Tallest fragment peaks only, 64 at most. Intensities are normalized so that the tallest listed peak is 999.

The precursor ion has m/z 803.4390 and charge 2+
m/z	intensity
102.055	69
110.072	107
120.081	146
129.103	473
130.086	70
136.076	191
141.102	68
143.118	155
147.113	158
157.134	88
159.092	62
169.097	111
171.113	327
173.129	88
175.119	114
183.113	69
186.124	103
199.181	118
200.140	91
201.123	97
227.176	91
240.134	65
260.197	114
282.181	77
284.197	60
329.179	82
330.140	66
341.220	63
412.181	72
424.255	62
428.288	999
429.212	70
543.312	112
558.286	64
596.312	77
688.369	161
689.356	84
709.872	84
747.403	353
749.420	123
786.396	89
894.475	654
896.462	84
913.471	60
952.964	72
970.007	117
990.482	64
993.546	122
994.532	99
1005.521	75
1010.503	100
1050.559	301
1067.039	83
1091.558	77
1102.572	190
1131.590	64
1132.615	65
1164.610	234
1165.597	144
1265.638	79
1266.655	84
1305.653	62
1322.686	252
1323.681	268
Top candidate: VAIGTNGVFGFDPAIK
Match probability: 99%
Modified residues: none
Elemental formula: C75H116N18O21
Calculated mass: 1604.8562 Da
Share of listed intensity explained: 61%
Backbone bonds with an ion: 12 of 15
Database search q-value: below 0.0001
Taxon: Methanococcus maripaludis
Observed mass: 1604.863 Da
Order not shown by the fragments: V1-A2, G10-F11, P13-A14
Matched peaks:
* 147.113 = y1
* 260.197 = y2
* 428.288 = y4
* 543.312 = y5
* 747.403 = y7
* 894.475 = y8
* 993.546 = y9
* 1050.559 = y10
* 1164.610 = y11
* 1265.638 = y12
* 1322.686 = y13
* 171.113 = b2
* 284.197 = b3
* 341.220 = b4
* 129.103 = y1-H2O
* 130.086 = y1-NH3
* 1305.653 = y13-NH3
* 709.872 = y14-NH3++
* 424.255 = b5-H2O
* 596.312 = b7-NH3
* 143.118 = a2
* 141.102 = PA-CO internal
* 169.097 = PA internal
* 282.181 = PAI internal
* 330.140 = GTNG internal
* 120.081 = Imm-F
* 1323.681 = y13 13C

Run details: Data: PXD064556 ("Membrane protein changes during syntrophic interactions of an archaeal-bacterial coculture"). The study covers Nitratidesulfovibrio vulgaris str. Hildenborough and Methanococcus maripaludis S2. Recorded for this sample: treatment: monoculture; material: whole cells; medium: CCMA medium, anaerobic, 37 °C; time: stationary phase. The proteins underwent trypsin digestion. Instrument used: Orbitrap Exploris 480. Fragmentation used: HCD.